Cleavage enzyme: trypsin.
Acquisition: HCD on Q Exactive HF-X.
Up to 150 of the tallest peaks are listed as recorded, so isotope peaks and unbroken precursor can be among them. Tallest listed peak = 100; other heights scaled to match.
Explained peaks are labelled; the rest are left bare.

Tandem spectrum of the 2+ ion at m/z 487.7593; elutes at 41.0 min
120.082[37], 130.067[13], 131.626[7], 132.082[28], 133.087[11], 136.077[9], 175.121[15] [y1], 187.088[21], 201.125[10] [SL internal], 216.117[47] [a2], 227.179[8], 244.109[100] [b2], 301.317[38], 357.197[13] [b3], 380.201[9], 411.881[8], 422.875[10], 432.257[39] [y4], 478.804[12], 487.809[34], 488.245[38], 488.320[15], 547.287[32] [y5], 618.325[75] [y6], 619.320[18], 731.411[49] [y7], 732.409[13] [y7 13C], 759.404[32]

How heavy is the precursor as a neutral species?
Subtract 1.00728 from the m/z and multiply the result by 2: 973.504 Da.

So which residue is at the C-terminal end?
Arginine, symbol R.

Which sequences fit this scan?
GWLADGSLR (confident, 99%)

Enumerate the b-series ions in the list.
b2 and b3.

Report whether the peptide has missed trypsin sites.
Missed sites: 0.

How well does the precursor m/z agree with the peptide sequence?
The error is +6.1 ppm, given a calculated m/z of 487.7563.